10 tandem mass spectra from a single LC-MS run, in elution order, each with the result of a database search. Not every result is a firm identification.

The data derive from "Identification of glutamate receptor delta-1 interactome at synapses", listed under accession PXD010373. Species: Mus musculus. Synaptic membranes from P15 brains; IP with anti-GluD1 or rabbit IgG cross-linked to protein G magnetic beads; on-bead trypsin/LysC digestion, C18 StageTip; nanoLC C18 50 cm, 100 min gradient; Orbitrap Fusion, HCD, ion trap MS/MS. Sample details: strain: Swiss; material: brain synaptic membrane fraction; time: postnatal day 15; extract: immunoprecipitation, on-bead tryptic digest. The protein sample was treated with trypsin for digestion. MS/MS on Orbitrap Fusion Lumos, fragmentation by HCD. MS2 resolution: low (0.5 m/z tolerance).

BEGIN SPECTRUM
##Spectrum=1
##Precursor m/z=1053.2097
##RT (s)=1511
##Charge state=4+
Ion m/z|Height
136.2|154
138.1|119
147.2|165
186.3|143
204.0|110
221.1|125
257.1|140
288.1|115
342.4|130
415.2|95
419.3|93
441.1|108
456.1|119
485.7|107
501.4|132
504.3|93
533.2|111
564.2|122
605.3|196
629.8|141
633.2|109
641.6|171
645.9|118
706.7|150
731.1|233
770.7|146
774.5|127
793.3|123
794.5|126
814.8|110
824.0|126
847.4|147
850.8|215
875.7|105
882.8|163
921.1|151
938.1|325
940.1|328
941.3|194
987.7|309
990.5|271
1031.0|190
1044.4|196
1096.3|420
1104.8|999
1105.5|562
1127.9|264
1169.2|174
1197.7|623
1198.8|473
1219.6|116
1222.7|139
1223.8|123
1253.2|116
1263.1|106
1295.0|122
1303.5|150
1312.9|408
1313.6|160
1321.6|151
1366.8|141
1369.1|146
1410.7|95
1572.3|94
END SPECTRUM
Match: FTGYQTIQQQ[Deamidated]SSSETEGEGGNTADASSEEEGDRVEDGKGK
Match confidence: long shot
Close rivals: FTGYQTIQQQSSSETEGEGGN[Deamidated]TADASSEEEGDRVEDGKGK (long shot); FTGYQTIQQQSSSETEGEGGNTADASSEEEGDR[Deamidated]VEDGKGK (long shot); FTGYQTIQQ[Deamidated]QSSSETEGEGGNTADASSEEEGDRVEDGKGK (long shot)
Marked peaks, taking the likeliest candidate:
| m/z | ion |
|---|---|
| 136.2 | imm Y |
| 147.2 | y1 |
| 204.0 | y2 |
| 221.1 | a2 |
| 288.1 | b3-H2O |
| 504.3 | y5 |
| 633.2 | y6 |
| 875.7 | y26+++ |
| 940.1 | y18++ |
| 990.5 | y19++ |
| 1104.8 | y22++ |
| 1169.2 | y23++ |
| 1197.7 | y24++ |
| 1253.2 | y25-H2O++ |
| 1295.0 | b25++ |
| 1312.9 | y26++ |
| 1321.6 | y38+++ |
| 1572.3 | y31++ |

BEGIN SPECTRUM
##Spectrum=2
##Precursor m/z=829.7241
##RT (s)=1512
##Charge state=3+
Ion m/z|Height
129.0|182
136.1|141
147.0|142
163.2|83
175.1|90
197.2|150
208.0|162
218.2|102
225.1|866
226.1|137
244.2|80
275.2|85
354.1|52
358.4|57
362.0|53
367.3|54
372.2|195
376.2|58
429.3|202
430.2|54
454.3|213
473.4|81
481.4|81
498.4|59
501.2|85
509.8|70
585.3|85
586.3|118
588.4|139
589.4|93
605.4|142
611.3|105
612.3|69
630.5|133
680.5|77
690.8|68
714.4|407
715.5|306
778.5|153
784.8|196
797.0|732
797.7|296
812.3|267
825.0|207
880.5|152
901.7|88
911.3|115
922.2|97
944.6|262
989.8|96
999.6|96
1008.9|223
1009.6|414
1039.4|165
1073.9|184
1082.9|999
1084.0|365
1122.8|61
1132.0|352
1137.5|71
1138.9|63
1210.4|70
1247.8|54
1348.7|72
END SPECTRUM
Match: QLSFSEDSDLSSDDILERSSQK with an M+1 precursor
Match confidence: toss-up
Close rivals: KQESEDTAKAGFWEEFESLQK (long shot)
Marked peaks, taking the likeliest candidate:
| m/z | ion |
|---|---|
| 129.0 | y1-H2O |
| 147.0 | y1 |
| 225.1 | y4++ or b2-NH3 |
| 275.2 | y2 |
| 362.0 | y3 |
| 605.4 | y5 or b11++ |
| 630.5 | y11-H2O++ |
| 797.0 | y14++ |
| 1009.6 | b9 |

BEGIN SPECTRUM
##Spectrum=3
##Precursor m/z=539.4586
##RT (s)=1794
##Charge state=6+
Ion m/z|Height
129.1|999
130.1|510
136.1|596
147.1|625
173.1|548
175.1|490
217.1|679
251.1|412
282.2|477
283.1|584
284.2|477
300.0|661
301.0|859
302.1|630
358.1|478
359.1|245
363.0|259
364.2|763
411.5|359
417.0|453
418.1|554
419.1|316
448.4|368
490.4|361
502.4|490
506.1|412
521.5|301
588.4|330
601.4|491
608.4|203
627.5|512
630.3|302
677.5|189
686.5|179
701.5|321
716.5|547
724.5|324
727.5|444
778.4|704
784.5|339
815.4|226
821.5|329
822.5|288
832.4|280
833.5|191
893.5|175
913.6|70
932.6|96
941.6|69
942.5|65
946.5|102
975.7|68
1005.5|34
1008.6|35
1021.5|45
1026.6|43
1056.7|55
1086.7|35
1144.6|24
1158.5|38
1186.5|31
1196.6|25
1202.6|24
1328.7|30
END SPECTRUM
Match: TFPSAPPRASGSHGSLLLPPASSPPPPQVPQR with an M+1 precursor
Match confidence: toss-up
Marked peaks:
| m/z | ion |
|---|---|
| 175.1 | y1 |
| 363.0 | y6++ |
| 411.5 | y7++ |
| 601.4 | b6 |
| 627.5 | y5 |
| 686.5 | y20-H2O+++ |
| 724.5 | y6 |
| 784.5 | y15++ |
| 821.5 | y7 |
| 1021.5 | b21++ |
| 1196.6 | b25-H2O++ |

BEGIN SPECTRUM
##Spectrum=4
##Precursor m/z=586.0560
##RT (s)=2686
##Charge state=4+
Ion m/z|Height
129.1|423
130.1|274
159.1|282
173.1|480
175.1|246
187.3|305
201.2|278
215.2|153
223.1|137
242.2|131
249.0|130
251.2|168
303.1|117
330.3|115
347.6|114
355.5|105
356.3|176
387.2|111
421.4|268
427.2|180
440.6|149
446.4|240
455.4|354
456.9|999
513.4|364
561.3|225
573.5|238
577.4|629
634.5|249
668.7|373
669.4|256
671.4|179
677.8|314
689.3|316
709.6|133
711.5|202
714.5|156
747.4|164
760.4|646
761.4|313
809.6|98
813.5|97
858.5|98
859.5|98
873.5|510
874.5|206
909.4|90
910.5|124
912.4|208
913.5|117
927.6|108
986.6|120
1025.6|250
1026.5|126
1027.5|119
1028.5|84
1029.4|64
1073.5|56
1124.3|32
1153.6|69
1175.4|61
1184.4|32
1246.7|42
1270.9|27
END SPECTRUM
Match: SRIHAEFALQNSLLAQEEQR with an M+1 precursor
Match confidence: near certain
Theoretical neutral mass: 2339.1982 Da
Marked peaks:
| m/z | ion |
|---|---|
| 175.1 | y1 |
| 303.1 | y2 |
| 347.6 | b6++ |
| 421.4 | b7++ |
| 456.9 | b8++ |
| 513.4 | b9++ |
| 561.3 | y4 |
| 577.4 | b10++ |
| 634.5 | b11++ |
| 671.4 | y5-H2O |
| 677.8 | b12++ |
| 689.3 | y5 |
| 760.4 | y6 |
| 761.4 | y6 13C |
| 873.5 | y7 |
| 874.5 | y7 13C |
| 912.4 | b8 |
| 913.5 | b8 13C |
| 986.6 | y8 |
| 1025.6 | b9 |
| 1026.5 | b9 13C |
| 1073.5 | y9 |
| 1153.6 | b10 |

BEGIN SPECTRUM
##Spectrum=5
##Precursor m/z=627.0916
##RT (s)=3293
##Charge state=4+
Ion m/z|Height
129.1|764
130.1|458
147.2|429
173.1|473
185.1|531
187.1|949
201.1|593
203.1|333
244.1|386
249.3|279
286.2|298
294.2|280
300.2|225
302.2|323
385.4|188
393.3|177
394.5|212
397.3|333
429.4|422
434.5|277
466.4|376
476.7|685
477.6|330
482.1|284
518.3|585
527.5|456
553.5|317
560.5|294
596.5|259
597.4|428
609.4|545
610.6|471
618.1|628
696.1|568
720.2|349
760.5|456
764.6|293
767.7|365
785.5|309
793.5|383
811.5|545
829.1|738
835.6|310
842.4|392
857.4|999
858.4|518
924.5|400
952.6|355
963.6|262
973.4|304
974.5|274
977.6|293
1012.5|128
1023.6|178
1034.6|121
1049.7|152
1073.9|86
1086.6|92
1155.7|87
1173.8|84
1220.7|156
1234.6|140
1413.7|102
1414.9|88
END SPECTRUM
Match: ILAMEDALNWIKYTGDVTILPK with an M+1 precursor
Match confidence: very likely
Close rivals: ILAMEDALN[Deamidated]WIKYTGDVTILPK (long shot)
Theoretical neutral mass: 2503.3396 Da
Marked peaks, taking the likeliest candidate:
| m/z | ion |
|---|---|
| 129.1 | y1-H2O |
| 147.2 | y1 |
| 244.1 | y2 |
| 286.2 | y5++ |
| 393.3 | y7++ |
| 429.4 | b4 |
| 618.1 | y11++ |
| 767.7 | y13++ |
| 785.5 | y7 |
| 842.4 | y8 |
| 857.4 | b8 |
| 858.4 | b8 13C |
| 1234.6 | y11 |

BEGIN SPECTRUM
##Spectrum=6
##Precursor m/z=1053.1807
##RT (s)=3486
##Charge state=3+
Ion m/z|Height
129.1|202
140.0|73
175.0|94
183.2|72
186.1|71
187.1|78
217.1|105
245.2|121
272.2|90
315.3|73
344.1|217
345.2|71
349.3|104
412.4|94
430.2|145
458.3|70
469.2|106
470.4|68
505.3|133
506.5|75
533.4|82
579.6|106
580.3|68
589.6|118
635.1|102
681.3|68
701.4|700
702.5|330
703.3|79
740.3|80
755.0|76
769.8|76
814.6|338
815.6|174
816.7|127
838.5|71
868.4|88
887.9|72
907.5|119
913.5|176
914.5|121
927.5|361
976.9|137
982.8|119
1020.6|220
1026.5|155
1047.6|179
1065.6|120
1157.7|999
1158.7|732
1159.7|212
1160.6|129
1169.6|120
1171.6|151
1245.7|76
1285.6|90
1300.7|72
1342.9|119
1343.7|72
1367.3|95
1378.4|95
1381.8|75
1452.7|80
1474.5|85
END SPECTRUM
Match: DGKEPGGGAEAAEQSASSGQGQPFVLPVGVSSR with an M+1 precursor
Match confidence: very likely
Theoretical neutral mass: 3155.5119 Da
Marked peaks:
| m/z | ion |
|---|---|
| 175.0 | y1 |
| 349.3 | y3 |
| 430.2 | b4 |
| 505.3 | y5 |
| 579.6 | y11++ |
| 681.3 | b8-NH3 |
| 701.4 | y7 |
| 702.5 | y7 13C |
| 814.6 | y8 |
| 913.5 | y9 |
| 914.5 | y9 13C |
| 927.5 | b21-H2O++ |
| 1157.7 | y11 |
| 1158.7 | y11 13C |
| 1169.6 | b13 |
| 1285.6 | y12 |
| 1342.9 | y13 |
| 1343.7 | y13 13C |
| 1452.7 | y14-H2O |

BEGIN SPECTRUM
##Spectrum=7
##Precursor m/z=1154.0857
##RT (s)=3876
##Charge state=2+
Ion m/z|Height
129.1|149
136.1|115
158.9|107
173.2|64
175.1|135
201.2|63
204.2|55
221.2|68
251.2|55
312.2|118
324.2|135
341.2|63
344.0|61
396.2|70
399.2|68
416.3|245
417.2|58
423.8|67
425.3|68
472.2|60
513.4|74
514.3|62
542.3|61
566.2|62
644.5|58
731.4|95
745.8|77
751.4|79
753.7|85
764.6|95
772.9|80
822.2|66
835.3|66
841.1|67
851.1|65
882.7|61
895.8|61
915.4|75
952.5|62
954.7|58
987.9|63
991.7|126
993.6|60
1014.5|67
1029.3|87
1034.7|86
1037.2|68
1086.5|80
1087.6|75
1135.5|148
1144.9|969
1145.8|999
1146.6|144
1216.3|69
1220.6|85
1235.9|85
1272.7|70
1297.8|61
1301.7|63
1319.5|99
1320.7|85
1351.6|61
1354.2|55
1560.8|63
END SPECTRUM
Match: QLRDGFTSEGEILEISDIQR with an M+1 precursor
Match confidence: very likely
Theoretical neutral mass: 2305.1550 Da
Marked peaks:
| m/z | ion |
|---|---|
| 175.1 | y1 |
| 399.2 | y3-NH3 |
| 416.3 | y3 |
| 417.2 | y3 13C |
| 542.3 | a5 |
| 731.4 | y6 |
| 1086.5 | y9 |
| 1144.9 | precursor-H2O++ |
| 1220.6 | b11 |
| 1272.7 | y11 |

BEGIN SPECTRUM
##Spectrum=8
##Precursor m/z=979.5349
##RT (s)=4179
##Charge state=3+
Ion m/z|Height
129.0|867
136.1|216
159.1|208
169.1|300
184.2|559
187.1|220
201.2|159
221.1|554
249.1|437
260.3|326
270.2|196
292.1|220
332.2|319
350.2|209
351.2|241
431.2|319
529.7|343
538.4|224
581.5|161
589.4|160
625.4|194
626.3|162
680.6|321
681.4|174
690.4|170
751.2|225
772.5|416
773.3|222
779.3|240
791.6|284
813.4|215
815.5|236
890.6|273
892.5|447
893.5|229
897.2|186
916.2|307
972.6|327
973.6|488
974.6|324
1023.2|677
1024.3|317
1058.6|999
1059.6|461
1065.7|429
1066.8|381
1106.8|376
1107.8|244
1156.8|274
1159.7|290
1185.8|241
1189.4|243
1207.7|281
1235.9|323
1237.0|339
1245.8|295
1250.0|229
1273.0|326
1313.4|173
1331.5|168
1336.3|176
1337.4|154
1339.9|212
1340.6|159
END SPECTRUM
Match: none found

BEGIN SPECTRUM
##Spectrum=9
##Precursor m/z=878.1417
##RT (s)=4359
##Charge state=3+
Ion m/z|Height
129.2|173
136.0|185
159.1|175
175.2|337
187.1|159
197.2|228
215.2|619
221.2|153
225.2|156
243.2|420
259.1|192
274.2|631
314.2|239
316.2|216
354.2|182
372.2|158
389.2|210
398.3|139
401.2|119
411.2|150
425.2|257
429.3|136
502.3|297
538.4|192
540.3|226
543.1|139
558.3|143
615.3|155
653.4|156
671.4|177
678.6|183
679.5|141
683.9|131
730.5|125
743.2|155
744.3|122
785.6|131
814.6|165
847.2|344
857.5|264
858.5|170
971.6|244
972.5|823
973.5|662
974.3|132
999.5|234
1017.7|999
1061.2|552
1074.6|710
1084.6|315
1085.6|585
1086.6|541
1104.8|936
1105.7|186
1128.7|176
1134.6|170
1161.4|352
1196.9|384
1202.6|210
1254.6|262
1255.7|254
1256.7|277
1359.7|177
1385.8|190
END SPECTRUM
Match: KLMSLGDIRLEQDQTSAQLQVQK with an M+3 precursor
Match confidence: likely
Marked peaks:
| m/z | ion |
|---|---|
| 187.1 | b3++ |
| 225.2 | b2-NH3 |
| 372.2 | y6++ |
| 502.3 | y4 |
| 615.3 | y5 |
| 683.9 | b12-H2O++ |
| 814.6 | y7 or b14++ |
| 1085.6 | y19++ |
| 1128.7 | b20++ |
| 1256.7 | b11 |

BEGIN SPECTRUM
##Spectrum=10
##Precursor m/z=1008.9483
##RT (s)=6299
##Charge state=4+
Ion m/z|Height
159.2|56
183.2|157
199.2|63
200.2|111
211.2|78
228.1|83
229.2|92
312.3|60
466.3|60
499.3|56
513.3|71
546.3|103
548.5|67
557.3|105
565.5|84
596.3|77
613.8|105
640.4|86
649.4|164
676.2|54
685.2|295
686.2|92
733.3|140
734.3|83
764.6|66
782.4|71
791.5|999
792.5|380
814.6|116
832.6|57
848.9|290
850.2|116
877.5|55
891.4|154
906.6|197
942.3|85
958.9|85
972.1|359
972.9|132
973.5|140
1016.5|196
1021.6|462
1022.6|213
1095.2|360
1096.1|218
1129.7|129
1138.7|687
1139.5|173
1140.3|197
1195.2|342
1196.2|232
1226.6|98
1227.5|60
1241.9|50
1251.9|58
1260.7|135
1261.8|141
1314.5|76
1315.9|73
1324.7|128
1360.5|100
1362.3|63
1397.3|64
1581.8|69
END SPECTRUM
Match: QVSSESDPEGPIAAQM[Oxidation]LSFVMDDPDFESDESDTQRR with an M+1 precursor
Match confidence: very likely
Theoretical neutral mass: 4030.7320 Da
Marked peaks:
| m/z | ion |
|---|---|
| 200.2 | a2 |
| 211.2 | b2-NH3 |
| 228.1 | b2 |
| 513.3 | b5-H2O |
| 557.3 | b11++ |
| 613.8 | b12++ |
| 649.4 | b13++ |
| 685.2 | y11++ or b14++ |
| 733.3 | b7 |
| 734.3 | b7 13C |
| 791.5 | y13++ |
| 848.9 | y14++ |
| 891.4 | y7 |
| 906.6 | y15++ or y23-H2O+++ |
| 942.3 | b9-NH3 |
| 972.1 | y16++ |
| 1016.5 | b10 |
| 1021.6 | y17++ |
| 1095.2 | y18++ |
| 1129.7 | y19-H2O++ |
| 1138.7 | y19++ |
| 1195.2 | y20++ |
| 1226.6 | b12 |
| 1227.5 | b12 13C |
| 1581.8 | y13 |